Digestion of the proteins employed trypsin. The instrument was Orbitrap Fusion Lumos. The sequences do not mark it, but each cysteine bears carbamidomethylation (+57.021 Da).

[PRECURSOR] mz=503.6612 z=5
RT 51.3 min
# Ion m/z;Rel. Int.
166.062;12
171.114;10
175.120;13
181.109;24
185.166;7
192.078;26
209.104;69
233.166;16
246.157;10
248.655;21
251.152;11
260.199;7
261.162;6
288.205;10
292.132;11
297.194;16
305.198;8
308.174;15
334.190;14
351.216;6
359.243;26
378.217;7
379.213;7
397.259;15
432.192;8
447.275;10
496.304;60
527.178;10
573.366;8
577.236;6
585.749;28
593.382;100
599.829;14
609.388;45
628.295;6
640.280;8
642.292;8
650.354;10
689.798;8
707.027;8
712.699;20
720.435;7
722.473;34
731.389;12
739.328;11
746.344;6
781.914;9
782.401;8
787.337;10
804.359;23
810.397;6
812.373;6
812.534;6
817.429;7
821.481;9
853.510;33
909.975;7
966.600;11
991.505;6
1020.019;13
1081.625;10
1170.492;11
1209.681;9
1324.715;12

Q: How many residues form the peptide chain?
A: Residue count: 23.

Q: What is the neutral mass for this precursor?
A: The m/z less the proton mass (1.00728), all multiplied by 5, is 2513.270 Da.

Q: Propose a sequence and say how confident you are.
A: AVAHPGYNAATHDQDIMLLHLAR
Estimated probability: 0.99
Other possibilities: none

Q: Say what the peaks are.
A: y4 496.304, y5 609.388, y6 722.473, y7 853.510, y3 359.243, y4²⁺ 248.655, y19³⁺ 712.699, int(VAH) 308.174, y1 175.120, y18²⁺ 1020.019, y12²⁺ 731.389, y11 1324.715, y8 966.600, y9 1081.625, b2 171.114, y2 246.157, y13²⁺ 781.914, y10 1209.681, y5²⁺ 305.198, int(PGYN) 432.192, a8 782.401, y16²⁺ 909.975, b4 379.213, y14²⁺ 817.429, b8 810.397, y17²⁺ 991.505, a4 351.216

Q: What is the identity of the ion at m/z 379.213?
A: That peak, m/z 379.213, is b4: the first 4 residues (AVAH), charge 1+.